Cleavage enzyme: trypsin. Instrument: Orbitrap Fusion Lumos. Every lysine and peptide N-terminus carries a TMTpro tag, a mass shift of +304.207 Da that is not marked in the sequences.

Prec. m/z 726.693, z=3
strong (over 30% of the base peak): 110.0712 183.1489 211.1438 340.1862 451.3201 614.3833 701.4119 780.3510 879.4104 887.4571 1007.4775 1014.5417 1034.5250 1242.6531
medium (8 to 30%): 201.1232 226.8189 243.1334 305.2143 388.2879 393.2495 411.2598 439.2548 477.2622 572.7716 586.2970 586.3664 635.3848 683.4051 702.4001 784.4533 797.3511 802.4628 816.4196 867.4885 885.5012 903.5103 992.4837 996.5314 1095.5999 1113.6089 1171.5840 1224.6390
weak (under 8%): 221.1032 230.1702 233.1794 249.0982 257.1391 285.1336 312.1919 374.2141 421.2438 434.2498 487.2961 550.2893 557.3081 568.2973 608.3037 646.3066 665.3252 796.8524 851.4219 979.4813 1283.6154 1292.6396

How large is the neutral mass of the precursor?
Multiplying (m/z − 1.00728) by 3 gives a neutral mass of 2177.057 Da.

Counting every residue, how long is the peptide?
Residue count: 17.

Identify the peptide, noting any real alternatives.
* GDMGDVQHFADDVIAQR (0.99)

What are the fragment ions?
110.0712 imm H
305.2143 intact tag
374.2141 y3
477.2622 b2
487.2961 y4
572.7716 b8++
586.2970 y10++
586.3664 y5
608.3037 b3
646.3066 b9++
665.3252 b4
780.3510 b5
796.8524 b12++
797.3511 b12++ isotope
816.4196 y7
887.4571 y8
979.4813 a7
1007.4775 b7
1034.5250 y9
1171.5840 y10

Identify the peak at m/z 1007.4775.
That's b7 at m/z 1007.4775, in other words the first 7 residues (GDMGDVQ), charge 1+.

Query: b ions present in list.
b2, b3, b4, b5, b7, b8, b9 and b12.

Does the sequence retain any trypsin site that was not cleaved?
No missed cleavages.

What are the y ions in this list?
y3, y4, y5, y7, y8, y9 and y10.